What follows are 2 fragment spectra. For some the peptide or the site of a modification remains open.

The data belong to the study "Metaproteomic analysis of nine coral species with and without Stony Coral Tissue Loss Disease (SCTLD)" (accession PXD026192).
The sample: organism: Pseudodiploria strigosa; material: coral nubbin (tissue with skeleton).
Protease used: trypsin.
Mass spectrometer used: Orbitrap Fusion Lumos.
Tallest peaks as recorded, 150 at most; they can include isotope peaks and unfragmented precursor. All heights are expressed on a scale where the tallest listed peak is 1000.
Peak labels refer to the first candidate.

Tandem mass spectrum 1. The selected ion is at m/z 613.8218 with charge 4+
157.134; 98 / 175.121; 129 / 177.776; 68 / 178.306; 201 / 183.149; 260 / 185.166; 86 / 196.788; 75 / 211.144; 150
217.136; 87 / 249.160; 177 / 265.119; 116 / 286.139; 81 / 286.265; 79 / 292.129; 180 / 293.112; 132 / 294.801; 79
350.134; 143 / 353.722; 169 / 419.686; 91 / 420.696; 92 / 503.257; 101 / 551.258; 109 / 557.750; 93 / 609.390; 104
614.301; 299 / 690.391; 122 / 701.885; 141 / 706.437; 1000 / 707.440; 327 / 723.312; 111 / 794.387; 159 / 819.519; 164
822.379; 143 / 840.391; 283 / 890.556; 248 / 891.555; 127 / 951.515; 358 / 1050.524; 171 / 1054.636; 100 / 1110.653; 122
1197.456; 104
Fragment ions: y1 at 175.12 | y5 at 609.39 | y6 at 706.44 | y6++ at 353.72 | y7 at 819.52 | y8 at 890.56 | y10 at 1110.65 | y12++ at 701.89 | b9 at 840.39 | b9++ at 420.70 | b11 at 1050.52 | b8-H2O at 723.31 | b9-H2O at 822.38 | internal PI-CO at 183.15 | internal PI at 211.14 | internal YE-CO at 265.12 | internal GYA at 292.13 | internal YE at 293.11 | internal YEG at 350.13 | y6 13C at 707.44 | y8 13C at 891.56
ID: SGDGVSHTVPIYEGYALPHAIIR (prob. 45%); or SGDGVSHTVPIYEGYALPHAILR (prob. 45%)

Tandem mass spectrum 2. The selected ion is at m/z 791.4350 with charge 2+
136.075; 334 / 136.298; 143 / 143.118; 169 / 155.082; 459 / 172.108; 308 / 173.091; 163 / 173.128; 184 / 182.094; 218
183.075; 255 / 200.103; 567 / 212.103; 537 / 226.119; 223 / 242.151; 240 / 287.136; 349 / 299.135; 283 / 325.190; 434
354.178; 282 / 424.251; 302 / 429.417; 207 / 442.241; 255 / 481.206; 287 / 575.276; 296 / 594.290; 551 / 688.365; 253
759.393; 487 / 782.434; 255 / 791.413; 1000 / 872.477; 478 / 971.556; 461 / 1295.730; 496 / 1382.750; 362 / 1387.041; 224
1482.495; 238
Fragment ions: y6 at 575.28 | y7 at 688.37 | y8 at 759.39 | y9 at 872.48 | y10 at 971.56 | y13 at 1295.73 | y14 at 1382.75 | b2 at 200.10 | b3 at 287.14 | b2-H2O at 182.09 | b2-NH3 at 183.08 | b5-NH3 at 481.21 | b6-NH3 at 594.29 | a2 at 172.11 | precursor-H2O++ at 782.43 | internal PN at 212.10 | internal LAG at 242.15 | internal SPN at 299.14 | internal PNIV at 424.25
ID: QASPNIVIALAGNKAD (prob. 90%)
Precursor mass error: +2.0 ppm
Bonds covered: 7 of 15
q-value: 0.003